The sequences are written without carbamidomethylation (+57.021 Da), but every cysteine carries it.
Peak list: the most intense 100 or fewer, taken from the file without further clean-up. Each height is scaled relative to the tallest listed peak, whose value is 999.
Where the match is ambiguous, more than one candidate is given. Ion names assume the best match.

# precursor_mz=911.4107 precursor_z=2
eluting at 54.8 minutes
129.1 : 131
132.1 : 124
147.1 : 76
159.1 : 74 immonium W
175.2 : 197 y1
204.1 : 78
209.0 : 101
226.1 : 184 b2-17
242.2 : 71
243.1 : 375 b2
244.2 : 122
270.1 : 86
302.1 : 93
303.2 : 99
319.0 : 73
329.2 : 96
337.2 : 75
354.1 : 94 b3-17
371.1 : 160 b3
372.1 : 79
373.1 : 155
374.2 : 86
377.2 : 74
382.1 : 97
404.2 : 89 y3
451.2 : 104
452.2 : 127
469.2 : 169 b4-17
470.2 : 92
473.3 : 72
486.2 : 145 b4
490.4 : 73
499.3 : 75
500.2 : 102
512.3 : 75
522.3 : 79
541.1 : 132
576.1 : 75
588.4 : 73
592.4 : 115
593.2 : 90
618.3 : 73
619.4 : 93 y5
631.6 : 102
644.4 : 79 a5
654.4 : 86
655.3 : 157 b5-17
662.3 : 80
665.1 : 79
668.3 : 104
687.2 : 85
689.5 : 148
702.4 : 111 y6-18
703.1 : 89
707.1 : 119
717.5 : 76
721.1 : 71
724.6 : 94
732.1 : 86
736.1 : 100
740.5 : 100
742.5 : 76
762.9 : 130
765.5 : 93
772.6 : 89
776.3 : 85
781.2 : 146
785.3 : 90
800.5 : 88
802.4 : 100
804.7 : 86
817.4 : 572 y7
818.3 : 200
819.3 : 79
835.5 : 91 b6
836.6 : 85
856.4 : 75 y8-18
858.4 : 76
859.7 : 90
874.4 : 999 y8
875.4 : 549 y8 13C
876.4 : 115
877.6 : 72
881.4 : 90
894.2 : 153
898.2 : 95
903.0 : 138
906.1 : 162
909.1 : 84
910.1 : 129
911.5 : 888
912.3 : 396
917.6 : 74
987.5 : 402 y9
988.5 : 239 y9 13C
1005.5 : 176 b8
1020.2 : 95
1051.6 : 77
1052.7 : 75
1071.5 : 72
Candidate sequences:
- NQQDWYLGPTSQNDR - 0.99
Modifications: none
Elemental formula: C77H112N24O28
Theoretical neutral mass: 1820.8078 Da
Mass error: -0.5 ppm
Share of listed intensity explained: 37%
Bonds covered: 9 of 14
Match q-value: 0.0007
Precursor neutral mass: 1820.807 Da
Residues whose order the peaks leave open: N1-Q2, W5-Y6, P9-T10, S11-Q12, N13-D14

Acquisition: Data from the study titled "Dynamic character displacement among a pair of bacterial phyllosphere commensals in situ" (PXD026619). Species listed for the study: Rhizobium sp. Leaf68 and Sphingomonas sp. Leaf257. The digesting enzyme was trypsin. The peptide ions were fragmented by HCD; the mass spectrometer was Orbitrap Fusion. The fragment scans are low resolution (about ±0.5 m/z).